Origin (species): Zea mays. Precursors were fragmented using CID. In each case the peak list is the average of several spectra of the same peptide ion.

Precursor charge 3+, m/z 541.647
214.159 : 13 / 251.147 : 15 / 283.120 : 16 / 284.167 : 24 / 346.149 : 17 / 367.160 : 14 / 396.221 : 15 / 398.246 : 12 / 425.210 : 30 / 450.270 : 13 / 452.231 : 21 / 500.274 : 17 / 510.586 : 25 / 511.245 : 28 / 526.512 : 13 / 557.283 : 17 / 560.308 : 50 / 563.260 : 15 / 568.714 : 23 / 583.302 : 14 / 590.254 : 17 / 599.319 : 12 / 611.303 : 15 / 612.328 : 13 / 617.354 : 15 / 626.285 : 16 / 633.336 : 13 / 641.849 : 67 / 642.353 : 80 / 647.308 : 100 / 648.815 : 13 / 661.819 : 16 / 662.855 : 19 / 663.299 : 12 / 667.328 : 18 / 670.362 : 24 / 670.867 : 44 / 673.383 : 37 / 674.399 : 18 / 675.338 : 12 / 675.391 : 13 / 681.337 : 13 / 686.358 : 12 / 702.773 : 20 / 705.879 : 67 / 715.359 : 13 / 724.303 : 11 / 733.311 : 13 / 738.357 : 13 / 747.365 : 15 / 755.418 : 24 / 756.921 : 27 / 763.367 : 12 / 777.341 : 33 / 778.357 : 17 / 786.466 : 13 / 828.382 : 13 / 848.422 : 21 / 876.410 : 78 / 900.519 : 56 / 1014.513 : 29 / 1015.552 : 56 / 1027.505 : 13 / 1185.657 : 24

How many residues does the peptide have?
It contains 15 residues.

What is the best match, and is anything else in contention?
#1 IVAGPGIDNILYIHK - 0.99

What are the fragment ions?
y2+ = 284.167, y4+ = 560.308, y5+ = 673.383, y6+ = 786.466, y7+ = 900.519, y8+ = 1015.552, y10+ = 1185.657, y11++ = 641.849, y12++ = 670.362, y13++ = 705.879, y14++ = 755.418, y11-NH3++ = 633.336, y11++ iso1 = 642.353

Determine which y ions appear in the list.
y2, y4, y5, y6, y7, y8, y10, y11, y12, y13 and y14.

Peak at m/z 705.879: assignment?
m/z 705.879 is y13++: the last 13 residues (AGPGIDNILYIHK), charge 2+.